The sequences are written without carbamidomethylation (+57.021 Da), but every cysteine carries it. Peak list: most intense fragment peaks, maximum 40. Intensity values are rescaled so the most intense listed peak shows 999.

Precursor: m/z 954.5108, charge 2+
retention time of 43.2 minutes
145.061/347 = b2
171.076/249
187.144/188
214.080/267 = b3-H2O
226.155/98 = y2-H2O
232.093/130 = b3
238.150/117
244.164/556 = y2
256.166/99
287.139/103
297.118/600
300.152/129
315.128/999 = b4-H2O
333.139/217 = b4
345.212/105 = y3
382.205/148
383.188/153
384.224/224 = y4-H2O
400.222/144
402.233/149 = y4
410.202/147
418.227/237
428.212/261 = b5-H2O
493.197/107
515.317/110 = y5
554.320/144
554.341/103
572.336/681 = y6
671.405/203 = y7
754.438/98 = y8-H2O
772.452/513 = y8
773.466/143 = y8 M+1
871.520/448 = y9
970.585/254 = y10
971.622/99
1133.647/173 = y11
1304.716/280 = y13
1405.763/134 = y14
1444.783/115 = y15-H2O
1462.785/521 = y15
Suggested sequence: SGSTIGTGNYVVTVGLGTPK (prob. 0.99)
Modifications: none; Monoisotopic mass: 1907.0000 Da; Intensity explained: 72%; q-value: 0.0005; Observed mass: 1907.007 Da; Stretches of unproven order: S1-G2, G8-N9, P19-K20

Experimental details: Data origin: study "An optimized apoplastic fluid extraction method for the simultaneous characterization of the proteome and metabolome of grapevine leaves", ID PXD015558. Material from Vitis vinifera was analysed. The study optimises a vacuum-infiltration-centrifugation method to extract apoplastic fluid from grapevine leaves for simultaneous proteome and metabolome profiling. Two cultivars, Trincadeira and Regent, were sampled from clonal plants. Proteins were fractionated by 1D gel and digested in-gel. Apoplastic fluid from vacuum-infiltrated leaves; proteins precipitated with ammonium acetate in methanol, separated by 1D gel into two fractions, in-gel trypsin digestion; nanoLC425 Eksigent coupled to a TripleTOF 6600, search against NCBI Vitis vinifera. Recorded for this sample: material: leaf apoplastic fluid; extract: apoplastic proteins, methanol/ammonium acetate precipitated, in-gel trypsin digest. The peptides result from digestion with trypsin. Spectra from TripleTOF 6600.